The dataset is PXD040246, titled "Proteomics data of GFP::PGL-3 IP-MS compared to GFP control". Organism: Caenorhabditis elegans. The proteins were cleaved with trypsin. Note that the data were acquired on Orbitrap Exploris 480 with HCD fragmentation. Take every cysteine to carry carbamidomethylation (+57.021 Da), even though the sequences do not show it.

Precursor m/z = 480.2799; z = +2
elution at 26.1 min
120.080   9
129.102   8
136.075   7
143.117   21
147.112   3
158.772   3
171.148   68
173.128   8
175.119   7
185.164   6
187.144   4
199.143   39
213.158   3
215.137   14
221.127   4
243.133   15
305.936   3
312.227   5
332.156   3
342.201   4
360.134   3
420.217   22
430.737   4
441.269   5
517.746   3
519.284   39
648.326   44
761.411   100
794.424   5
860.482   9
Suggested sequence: VVLEVASSR [99%]
Modified residues: none
Chemical formula: C41H74N12O14
Mass error: +0.5 ppm
Share of listed intensity explained: 82%
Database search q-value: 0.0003
Organism: Caenorhabditis elegans
Residues the ladder does not order: A6-S8
Peak identities: 175.12 = y1, 420.22 = y4, 519.28 = y5, 648.33 = y6, 761.41 = y7, 860.48 = y8, 199.14 = b2, 312.23 = b3, 441.27 = b4, 332.16 = y3-NH3, 171.15 = a2, 185.16 = int. VL-CO, 213.16 = int. VL, 215.14 = int. LE-CO, 243.13 = int. LE, 342.20 = int. VLE